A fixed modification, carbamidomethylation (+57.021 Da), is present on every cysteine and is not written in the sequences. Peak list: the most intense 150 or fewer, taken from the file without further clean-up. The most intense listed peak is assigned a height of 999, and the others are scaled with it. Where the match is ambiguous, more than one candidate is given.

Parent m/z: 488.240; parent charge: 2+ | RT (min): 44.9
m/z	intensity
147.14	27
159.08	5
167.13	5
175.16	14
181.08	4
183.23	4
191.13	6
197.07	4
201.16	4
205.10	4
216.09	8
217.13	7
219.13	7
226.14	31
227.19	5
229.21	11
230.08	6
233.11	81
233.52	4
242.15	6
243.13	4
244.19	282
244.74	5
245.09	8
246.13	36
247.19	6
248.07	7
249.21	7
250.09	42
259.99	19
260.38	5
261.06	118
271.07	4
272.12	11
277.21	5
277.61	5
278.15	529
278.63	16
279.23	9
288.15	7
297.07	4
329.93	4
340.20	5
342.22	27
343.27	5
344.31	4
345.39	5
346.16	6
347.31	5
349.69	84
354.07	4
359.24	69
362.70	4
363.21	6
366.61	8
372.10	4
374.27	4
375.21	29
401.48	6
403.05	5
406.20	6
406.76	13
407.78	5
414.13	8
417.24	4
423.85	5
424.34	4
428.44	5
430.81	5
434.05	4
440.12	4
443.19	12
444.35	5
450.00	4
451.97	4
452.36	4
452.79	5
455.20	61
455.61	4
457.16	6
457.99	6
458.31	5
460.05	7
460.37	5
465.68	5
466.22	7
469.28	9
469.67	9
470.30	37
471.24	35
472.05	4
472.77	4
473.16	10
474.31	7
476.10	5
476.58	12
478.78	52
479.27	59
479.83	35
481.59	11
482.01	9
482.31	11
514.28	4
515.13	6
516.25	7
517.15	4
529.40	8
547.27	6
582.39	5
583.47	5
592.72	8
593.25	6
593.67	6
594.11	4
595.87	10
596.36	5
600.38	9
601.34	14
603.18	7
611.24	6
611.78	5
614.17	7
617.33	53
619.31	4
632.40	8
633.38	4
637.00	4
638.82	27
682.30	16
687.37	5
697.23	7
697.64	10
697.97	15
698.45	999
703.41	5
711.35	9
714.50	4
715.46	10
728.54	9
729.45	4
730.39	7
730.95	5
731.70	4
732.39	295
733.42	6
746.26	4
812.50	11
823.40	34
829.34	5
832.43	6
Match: YNPLEDPK [99%]
Modifications: none; Elemental formula: C44H66N10O15; Calculated mass: 974.4709 Da; Explained intensity: 69%; Taxon: Prymnesium parvum; Observed mass: 974.465 Da
Matched peaks:
698.45,y6
278.15,b2
732.39,b6
244.19,y2
261.06,b2-NH3
349.69,y6(2+)
359.24,y3
479.27,precursor-H2O(2+)
617.33,b5
250.09,a2
226.14,y2-H2O
375.21,b3
342.22,y3-NH3
147.14,y1
733.42,b6 13C

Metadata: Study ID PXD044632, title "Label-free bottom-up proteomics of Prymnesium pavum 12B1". Organism: Prymnesium parvum. Recorded for this sample: strain: 12B1; material: lyophilized cell pellet; extract: tryptic peptides (urea/SDS lysate). Enzyme: trypsin. How were the spectra acquired? On Orbitrap Fusion, using CID. Fragments were measured at unit resolution, so match them within 0.5 m/z.